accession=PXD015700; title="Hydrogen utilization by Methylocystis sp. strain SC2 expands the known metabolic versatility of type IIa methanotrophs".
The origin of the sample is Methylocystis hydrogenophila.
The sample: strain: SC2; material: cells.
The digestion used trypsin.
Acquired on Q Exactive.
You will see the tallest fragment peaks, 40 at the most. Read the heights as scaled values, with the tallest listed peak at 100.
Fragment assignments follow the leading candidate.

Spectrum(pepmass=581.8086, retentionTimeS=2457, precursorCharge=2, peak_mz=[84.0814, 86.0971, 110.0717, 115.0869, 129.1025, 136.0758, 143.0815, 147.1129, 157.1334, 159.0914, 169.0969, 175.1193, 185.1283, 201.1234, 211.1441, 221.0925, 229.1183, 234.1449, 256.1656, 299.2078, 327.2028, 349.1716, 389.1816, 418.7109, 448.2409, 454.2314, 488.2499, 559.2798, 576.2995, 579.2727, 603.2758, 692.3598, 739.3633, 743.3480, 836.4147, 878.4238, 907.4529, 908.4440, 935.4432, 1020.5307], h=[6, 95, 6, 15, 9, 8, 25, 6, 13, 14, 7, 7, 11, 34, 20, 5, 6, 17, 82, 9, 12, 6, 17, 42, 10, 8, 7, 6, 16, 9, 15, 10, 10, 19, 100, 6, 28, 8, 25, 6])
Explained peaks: 84.0814 is K-17 immonium, 86.0971 is L/I immonium, 115.0869 is a2, 129.1025 is y1-18, 136.0758 is Y immonium, 143.0815 is b2, 147.1129 is y1, 157.1334 is internal AL-28, 169.0969 is internal AP, 185.1283 is internal AL, 234.1449 is y2, 256.1656 is b3, 299.2078 is a4, 327.2028 is b4, 349.1716 is y3, 389.1816 is internal PYQ, 418.7109 is y7(2+), 448.2409 is y4, 454.2314 is y8(2+), 488.2499 is internal PYQV, 576.2995 is y5, 603.2758 is internal PYQVD, 739.3633 is y6, 836.4147 is y7, 907.4529 is y8, 1020.5307 is y9
Best hit: AALAPYQVDSK
Probability correct: 99%
PTMs: none
Source protein: Ornithine carbamoyltransferase (argF, A0ABX6EK16)
Location: 245-255
Observed mass: 1161.603 Da
Probably mixed in: DLGGELSETSR, 2+, precursor 582.28. Ions: 175.1193 is y1, 229.1183 is b2, 579.2727 is y5, 692.3598 is y6, 878.4238 is y8, 935.4432 is y9